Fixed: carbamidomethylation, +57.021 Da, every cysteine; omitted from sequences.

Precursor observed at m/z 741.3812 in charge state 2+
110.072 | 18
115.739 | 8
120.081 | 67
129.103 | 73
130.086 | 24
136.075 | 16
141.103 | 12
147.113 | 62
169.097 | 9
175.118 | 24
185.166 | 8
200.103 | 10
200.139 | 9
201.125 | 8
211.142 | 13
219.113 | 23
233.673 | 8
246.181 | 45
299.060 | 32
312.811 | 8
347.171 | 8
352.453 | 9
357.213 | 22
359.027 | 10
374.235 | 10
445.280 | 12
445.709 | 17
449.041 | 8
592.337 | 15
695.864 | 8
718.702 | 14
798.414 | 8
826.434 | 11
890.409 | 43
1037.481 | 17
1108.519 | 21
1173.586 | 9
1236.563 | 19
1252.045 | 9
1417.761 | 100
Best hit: M(+15.99)REGGPFVFAQVK
Chance of being right: 0.90
Elemental formula: C67H104N18O18S; Error: -1.2 ppm; Cleavages seen: 5 of 12
Fragment assignments:
- 120.081: imm. F
- 129.103: y1-H2O
- 130.086: y1-NH3
- 147.113: y1
- 200.103: internal-AQ
- 219.113: internal-FA
- 246.181: y2
- 347.171: internal-FAQ
- 357.213: y3-NH3
- 374.235: y3
- 445.280: y4
- 445.709: b8²⁺
- 592.337: y5
- 890.409: b8
- 1037.481: b9
- 1108.519: b10
- 1236.563: b11

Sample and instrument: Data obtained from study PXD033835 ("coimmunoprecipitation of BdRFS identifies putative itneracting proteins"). The sample comes from Brachypodium distachyon. Sample conditions: material: leaf; health: healthy; extract: co-immunoprecipitation eluate, in-gel trypsin digest. The sample was digested using trypsin. The spectra were recorded on Q Exactive HF. Multiply charged fragments may be listed at their singly charged m/z, since the data were charge-deconvoluted.